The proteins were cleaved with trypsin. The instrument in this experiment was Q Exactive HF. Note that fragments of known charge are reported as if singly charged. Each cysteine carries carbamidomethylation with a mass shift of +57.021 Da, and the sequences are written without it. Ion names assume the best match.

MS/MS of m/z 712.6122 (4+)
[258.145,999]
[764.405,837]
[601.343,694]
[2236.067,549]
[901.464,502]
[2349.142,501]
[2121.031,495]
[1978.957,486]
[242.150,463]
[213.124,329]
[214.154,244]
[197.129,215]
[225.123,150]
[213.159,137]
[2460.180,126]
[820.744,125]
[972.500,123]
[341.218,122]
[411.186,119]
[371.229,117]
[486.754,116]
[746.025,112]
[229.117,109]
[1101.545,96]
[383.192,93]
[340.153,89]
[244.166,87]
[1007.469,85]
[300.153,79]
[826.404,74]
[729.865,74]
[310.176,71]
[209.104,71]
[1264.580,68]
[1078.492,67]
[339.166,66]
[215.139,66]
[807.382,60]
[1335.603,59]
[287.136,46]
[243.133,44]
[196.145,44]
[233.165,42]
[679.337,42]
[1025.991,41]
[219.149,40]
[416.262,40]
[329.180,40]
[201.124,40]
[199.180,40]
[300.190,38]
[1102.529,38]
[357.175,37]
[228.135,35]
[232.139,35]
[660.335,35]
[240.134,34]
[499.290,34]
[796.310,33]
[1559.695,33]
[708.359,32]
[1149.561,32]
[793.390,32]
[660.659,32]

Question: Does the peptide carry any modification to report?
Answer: None to report.

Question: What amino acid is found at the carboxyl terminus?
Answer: R (arginine).

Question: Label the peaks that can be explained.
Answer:
- y2, 232.14
- y4, 416.26
- y6, 601.34
- y7, 764.41
- y8, 901.46
- y9, 972.50
- y9++, 486.75
- y10, 1101.55
- y16, 1978.96
- y16+++, 660.34
- y18, 2121.03
- y19, 2236.07
- y19+++, 746.03
- y20, 2349.14
- y21+++, 826.40
- b3, 258.15
- b4, 371.23
- b5, 499.29
- y21-NH3, 2460.18
- b3-H2O, 240.13
- p-NH3++++, 708.36
- internal-ID-CO, 201.12
- internal-AH, 209.10
- internal-VI, 213.16
- internal-IQ-CO, 214.15
- internal-ID, 229.12
- internal-IQ, 242.15
- internal-IDA, 300.15
- internal-VIQ, 341.22
- internal-QID, 357.18

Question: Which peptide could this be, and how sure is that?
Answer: SAVIQIDAAPFRQWYEAHYGQALGR
Certainty: secure

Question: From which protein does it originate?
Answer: 40S ribosomal protein S8 (VDGE_07517, A0A444RKI7), residues 135 to 159 (not unique: other genes encoding it, 1).

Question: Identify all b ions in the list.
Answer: b3, b4 and b5.